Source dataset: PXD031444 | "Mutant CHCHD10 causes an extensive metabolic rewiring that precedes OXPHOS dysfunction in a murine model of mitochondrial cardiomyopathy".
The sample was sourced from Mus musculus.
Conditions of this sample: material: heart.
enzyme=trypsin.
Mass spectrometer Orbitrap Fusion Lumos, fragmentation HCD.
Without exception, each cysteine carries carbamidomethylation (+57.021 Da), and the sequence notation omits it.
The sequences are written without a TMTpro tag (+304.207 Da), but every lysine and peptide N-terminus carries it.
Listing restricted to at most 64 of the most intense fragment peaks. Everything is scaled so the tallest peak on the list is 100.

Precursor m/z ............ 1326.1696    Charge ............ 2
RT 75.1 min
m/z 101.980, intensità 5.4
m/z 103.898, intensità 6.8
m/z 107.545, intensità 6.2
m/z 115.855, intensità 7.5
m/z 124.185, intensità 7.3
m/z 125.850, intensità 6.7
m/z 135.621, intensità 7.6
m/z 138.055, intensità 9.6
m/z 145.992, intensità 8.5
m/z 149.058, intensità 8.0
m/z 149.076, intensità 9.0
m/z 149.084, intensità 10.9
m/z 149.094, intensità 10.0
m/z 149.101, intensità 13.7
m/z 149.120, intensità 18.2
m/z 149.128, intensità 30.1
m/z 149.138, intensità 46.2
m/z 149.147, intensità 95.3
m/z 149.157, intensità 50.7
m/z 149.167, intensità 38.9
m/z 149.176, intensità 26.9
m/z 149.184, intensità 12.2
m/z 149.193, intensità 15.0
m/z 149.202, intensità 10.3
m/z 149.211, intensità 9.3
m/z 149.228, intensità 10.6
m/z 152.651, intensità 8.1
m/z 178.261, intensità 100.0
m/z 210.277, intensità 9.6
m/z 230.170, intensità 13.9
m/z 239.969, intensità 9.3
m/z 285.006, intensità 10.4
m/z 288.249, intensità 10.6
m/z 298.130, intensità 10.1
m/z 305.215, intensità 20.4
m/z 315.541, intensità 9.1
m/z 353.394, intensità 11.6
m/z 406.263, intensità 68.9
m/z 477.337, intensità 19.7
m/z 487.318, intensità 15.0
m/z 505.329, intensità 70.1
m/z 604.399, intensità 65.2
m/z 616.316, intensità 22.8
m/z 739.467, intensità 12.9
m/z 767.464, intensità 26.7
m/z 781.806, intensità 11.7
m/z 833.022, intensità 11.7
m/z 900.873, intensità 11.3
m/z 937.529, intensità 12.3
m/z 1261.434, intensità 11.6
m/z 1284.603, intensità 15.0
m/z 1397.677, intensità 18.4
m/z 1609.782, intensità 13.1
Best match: TVVYSTSPDISFTFGEQNQAR (90%)
Formula: C111[13C]7H180N28[15N]2O39; Theoretical neutral mass: 2650.3200 Da; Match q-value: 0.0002; From protein: Ecto-ADP-ribosyltransferase 3 (Art3, Q8R2G4); Organism: Mus musculus; Measured neutral mass: 2650.325 Da
Ions assigned: 616.32 y(5), 1284.60 y(11), 1397.68 y(12), 1609.78 y(14), 406.26 b(1), 505.33 b(2), 604.40 b(3), 767.46 b(4), 487.32 b(2)-H2O, 937.53 b(6)-H2O, 477.34 a(2), 739.47 a(4), 305.22 whole tag